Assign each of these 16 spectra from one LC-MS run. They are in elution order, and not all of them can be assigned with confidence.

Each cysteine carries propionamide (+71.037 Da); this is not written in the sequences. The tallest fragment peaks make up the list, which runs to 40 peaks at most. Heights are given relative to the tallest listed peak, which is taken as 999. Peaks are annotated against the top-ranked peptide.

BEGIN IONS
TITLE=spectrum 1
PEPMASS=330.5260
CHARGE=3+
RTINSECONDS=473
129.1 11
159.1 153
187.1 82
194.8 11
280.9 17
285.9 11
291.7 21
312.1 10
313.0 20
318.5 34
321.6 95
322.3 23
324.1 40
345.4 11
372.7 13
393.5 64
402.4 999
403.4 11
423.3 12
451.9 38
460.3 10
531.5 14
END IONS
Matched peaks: 402.4 y7 2+, 451.9 y8 2+ +V, 187.1 b2 +SV, 159.1 a2, 321.6 b6-NH3 2+ or b6-H2O 2+
Candidate peptides:
1. SVNKTEAIK	near certain, 99%
Molecular formula: C42H76N12O15; Intensity explained: 80%

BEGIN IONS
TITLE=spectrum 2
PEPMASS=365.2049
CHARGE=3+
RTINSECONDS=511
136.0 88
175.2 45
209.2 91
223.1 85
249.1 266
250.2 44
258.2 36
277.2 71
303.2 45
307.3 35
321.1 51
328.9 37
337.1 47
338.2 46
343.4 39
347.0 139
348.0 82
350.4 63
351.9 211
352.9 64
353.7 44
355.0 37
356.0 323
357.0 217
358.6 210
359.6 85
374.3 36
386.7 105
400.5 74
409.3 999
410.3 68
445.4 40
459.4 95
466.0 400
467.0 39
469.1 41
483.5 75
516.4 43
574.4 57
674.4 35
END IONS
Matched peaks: 175.2 y1 +R, 303.2 y2 +K, 374.3 y3 +A, 445.4 y4 +A, 223.1 y4 2+, 574.4 y5 +E, 409.3 y7 2+ +DK, 466.0 y8 2+ +I, 277.2 b2 +YI, 249.1 a2, 351.9 y6 2+ or b6-H2O 2+, 136.0 imm Y
Candidate peptides:
1. YIDKEAAKR	near certain, 99%
Molecular formula: C48H80N14O15; Intensity explained: 51%

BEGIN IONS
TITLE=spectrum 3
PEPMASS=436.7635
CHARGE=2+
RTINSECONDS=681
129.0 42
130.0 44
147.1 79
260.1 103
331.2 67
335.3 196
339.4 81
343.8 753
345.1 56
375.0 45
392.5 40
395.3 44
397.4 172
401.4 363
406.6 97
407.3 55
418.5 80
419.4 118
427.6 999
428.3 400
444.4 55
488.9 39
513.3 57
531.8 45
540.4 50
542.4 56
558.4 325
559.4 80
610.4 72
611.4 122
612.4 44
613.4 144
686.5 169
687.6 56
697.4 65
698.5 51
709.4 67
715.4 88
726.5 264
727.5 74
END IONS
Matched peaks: 147.1 y1 +K, 260.1 y2 +I, 331.2 y3 +A, 444.4 y4 +L, 558.4 y5 +N, 686.5 y6 +K, 343.8 y6 2+, 401.4 y7 2+ +D, 542.4 b5, 613.4 b6 +A, 726.5 b7 +I, 129.0 y1-H2O, 130.0 y1-NH3, 540.4 y5-H2O, 709.4 b7-NH3, 427.6 prec-H2O 2+, 559.4 y5 iso1, 687.6 y6 iso1, 727.5 b7 iso1
Candidate peptides:
1. ADKNLAIK	near certain, 99%
Molecular formula: C38H69N11O12; Intensity explained: 66%

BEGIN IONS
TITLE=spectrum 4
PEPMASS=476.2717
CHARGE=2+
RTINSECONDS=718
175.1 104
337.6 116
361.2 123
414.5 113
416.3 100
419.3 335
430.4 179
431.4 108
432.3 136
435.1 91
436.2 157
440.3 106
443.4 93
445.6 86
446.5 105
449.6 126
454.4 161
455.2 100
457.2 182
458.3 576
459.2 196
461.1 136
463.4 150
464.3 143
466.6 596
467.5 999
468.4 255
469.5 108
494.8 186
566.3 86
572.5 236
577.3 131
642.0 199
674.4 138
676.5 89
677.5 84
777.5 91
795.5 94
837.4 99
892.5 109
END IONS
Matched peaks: -
Candidate peptides: no confident match

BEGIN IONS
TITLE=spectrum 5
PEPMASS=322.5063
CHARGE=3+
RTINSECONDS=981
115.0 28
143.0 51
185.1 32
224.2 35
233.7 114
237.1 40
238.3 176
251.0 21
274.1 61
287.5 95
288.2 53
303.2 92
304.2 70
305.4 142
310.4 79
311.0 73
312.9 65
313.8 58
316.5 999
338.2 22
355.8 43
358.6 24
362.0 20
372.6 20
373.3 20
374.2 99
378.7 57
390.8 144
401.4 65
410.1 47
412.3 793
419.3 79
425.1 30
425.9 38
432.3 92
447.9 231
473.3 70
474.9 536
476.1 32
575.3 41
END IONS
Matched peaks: 303.2 y2 +RK, 233.7 y3 2+ +Y, 355.8 y5 2+ +ED, 412.3 y6 2+ +I, 447.9 y7 2+ +A, 143.0 b2 +AA, 238.3 b3-H2O, 316.5 prec-H2O 3+
Candidate peptides:
1. AAIEDYRK	very likely, 90%
Molecular formula: C42H68N12O14; Intensity explained: 52%

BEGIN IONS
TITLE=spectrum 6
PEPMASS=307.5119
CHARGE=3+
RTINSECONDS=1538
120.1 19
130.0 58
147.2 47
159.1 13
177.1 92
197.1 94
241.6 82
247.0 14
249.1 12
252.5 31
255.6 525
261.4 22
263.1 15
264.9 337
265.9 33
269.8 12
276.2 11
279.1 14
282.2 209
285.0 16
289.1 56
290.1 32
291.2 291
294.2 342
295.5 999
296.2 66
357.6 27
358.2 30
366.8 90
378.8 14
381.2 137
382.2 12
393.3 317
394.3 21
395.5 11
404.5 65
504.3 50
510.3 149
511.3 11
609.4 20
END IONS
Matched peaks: 147.2 y1 +K, 294.2 y2 +F, 393.3 y3 +V, 197.1 y3 2+, 264.9 b4 2+, 130.0 y1-NH3, 504.3 y4-H2O, 381.2 b3-H2O, 510.3 b4-H2O, 255.6 b4-H2O 2+, 382.2 b3-H2O iso1, 394.3 y3 iso1, 511.3 b4-H2O iso1
Candidate peptides:
1. ERIEVFK	likely, 80%
2. other	long shot, 20%

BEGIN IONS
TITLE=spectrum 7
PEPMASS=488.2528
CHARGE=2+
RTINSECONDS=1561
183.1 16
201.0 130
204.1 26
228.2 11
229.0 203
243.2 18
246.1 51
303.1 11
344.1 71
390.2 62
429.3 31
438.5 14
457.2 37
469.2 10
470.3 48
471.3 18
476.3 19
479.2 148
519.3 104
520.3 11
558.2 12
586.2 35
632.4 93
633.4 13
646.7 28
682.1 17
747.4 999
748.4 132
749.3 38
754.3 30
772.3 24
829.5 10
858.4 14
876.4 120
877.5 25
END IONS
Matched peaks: -
Candidate peptides: unidentified

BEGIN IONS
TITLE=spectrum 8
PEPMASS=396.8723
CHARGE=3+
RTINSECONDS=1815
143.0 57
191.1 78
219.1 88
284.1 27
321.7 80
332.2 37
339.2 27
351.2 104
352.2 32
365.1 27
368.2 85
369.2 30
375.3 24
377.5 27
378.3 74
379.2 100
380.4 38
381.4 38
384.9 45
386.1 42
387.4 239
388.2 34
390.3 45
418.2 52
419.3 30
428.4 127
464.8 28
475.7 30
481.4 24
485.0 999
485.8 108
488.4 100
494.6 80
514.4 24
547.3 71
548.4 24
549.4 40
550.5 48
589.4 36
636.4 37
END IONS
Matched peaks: -
Candidate peptides: no confident match

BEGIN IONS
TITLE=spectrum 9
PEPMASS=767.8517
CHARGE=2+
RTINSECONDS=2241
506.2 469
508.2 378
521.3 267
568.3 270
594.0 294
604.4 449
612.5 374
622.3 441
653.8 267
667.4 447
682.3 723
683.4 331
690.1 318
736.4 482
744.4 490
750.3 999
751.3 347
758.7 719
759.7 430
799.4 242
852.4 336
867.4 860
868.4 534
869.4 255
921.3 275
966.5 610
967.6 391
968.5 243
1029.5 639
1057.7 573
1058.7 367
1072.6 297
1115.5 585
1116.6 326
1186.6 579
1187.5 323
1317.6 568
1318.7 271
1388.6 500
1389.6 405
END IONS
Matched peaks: 799.4 y7, 1029.5 y9 +MV, 506.2 b4, 736.4 b6 +MV, 1115.5 b9 +SYE, 1186.6 b10 +A, 594.0 b10 2+, 1317.6 b11 +M, 1388.6 b12 +A, 758.7 prec-H2O 2+, 1116.6 b9 iso1, 1187.5 b10 iso1, 1318.7 b11 iso1, 1389.6 b12 iso1
Candidate peptides:
1. YRADMVSYEAMAK	near certain, 98%
Molecular formula: C66H103N17O21S2; Intensity explained: 36%

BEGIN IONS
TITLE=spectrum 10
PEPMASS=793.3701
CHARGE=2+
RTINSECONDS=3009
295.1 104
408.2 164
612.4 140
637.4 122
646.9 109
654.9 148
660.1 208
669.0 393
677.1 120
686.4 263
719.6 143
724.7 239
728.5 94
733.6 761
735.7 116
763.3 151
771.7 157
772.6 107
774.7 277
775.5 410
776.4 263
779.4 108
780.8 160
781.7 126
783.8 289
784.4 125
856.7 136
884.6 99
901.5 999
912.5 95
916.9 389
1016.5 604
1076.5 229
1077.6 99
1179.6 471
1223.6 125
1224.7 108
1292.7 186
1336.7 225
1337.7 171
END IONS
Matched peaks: -
Candidate peptides: unassigned

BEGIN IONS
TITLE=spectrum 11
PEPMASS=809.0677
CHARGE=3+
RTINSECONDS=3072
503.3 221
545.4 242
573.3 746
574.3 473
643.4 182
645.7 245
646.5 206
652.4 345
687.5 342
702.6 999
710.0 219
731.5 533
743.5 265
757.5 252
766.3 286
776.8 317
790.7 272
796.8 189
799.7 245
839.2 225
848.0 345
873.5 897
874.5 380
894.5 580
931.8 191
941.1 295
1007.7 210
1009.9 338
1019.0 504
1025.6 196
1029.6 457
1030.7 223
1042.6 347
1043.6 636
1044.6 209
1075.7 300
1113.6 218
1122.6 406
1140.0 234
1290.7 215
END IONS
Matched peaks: -
Candidate peptides: unknown

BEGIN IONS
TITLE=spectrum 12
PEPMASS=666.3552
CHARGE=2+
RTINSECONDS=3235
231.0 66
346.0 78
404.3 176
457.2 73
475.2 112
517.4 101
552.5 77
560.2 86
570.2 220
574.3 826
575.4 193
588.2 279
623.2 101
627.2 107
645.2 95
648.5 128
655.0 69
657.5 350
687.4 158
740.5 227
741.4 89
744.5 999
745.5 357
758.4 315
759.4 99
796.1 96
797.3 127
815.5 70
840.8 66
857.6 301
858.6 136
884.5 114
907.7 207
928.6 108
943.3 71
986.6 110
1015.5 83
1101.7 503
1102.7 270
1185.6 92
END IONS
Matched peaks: 574.3 y5, 687.4 y6 +L, 744.5 y7 +G, 588.2 b4, 645.2 b5 +G, 758.4 b6 +L, 986.6 y9-H2O, 570.2 b4-H2O, 627.2 b5-H2O, 740.5 b6-H2O, 475.2 y4 or b3, 857.6 y8 or b7, 657.5 prec-H2O 2+, 575.4 y5 iso1, 741.4 b6-H2O iso1, 745.5 y7 iso1, 759.4 b6 iso1
Candidate peptides:
1. (ac)-ERFLGLVQDGR	likely, 80%
2. other	long shot, 20%

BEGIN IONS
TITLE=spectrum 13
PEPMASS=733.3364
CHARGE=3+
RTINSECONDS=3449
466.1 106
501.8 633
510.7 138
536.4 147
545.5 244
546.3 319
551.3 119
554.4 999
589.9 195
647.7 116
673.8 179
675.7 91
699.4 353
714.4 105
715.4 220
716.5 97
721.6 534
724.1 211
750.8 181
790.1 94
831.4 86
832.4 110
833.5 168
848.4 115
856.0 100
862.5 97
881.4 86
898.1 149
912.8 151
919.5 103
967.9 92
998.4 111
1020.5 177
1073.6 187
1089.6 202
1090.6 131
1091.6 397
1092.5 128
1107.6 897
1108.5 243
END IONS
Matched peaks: 551.3 y4, 881.4 y7 +DSQ, 1107.6 y9 +PE, 554.4 y9 2+, 589.9 y10 2+ +A, 675.7 y12 2+ +TA, 848.4 b7, 1020.5 b9 +TA, 510.7 b9 2+, 1091.6 b10 +A, 546.3 b10 2+, 898.1 b16 2+, 501.8 b9-H2O 2+, 1092.5 b10 iso1, 1108.5 y9 iso1
Candidate peptides:
1. VM(ox)GWTAWTAAPEDSQFQTR	very likely, 90%
Molecular formula: C97H140N26O31S; Intensity explained: 53%

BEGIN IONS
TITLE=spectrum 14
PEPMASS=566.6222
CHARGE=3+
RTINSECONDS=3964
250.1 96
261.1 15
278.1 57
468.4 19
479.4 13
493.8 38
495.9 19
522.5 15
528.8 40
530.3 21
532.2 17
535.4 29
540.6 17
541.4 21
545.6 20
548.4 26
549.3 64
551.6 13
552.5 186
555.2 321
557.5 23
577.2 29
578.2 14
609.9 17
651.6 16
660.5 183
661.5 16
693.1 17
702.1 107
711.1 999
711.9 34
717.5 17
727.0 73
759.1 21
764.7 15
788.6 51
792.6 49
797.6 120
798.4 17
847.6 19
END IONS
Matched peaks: 660.5 y11 2+, 711.1 y12 2+ +T, 792.6 y13 2+ +Y, 528.8 y13 3+, 278.1 b2 +NY, 702.1 y12-H2O 2+, 250.1 a2, 552.5 y9 2+ or b9-H2O 2+
Candidate peptides:
1. NYTTDLHEFGIFLK	very likely, 95%
Molecular formula: C80H116N18O23; Intensity explained: 60%

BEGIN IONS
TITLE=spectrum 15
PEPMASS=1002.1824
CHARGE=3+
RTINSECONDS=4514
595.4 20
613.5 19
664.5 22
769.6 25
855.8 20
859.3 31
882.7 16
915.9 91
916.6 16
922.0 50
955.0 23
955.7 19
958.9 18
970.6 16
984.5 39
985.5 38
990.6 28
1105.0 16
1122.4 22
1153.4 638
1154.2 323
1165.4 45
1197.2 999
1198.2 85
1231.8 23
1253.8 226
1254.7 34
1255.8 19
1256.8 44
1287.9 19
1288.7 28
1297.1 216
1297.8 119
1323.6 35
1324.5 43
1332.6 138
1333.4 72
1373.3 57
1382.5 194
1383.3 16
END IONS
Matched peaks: 1323.6 y11, 955.0 y17 2+, 1153.4 y20 2+ +PWL, 1297.1 y23 2+ +SLS, 1332.6 y24 2+ +A, 595.4 b6-H2O, 915.9 y25-H2O 3+ or y25-NH3 3+
Candidate peptides:
1. IEVASLSPWLAQTVADM(ox)LTEGFQEKPK	very likely, 90%
Molecular formula: C135H214N32O43S; Intensity explained: 30%

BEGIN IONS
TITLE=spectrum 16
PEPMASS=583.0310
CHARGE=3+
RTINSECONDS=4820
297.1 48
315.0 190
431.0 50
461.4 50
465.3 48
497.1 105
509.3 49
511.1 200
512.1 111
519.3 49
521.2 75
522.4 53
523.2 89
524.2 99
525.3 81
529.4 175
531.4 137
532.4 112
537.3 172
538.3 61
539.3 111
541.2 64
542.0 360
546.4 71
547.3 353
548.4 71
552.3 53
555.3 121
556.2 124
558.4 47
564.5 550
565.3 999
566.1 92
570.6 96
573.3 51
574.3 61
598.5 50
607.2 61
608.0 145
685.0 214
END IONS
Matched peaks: -
Candidate peptides: no confident match

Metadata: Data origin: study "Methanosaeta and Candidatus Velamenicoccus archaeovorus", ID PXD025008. Conditions of this sample: run type: fraction series; organism: Methanosaeta and Candidatus Velamenicoccus archaeovorus (enrichment culture); material: cells; medium: methanogenic medium with limonene as carbon source; extract: 10 000 S pellet (10kS cells); fraction: gel slice 10. Protease for the digest: trypsin. The spectra come from LTQ Orbitrap Velos, and fragmentation was by CID. Fragment m/z values are accurate only to about 0.5.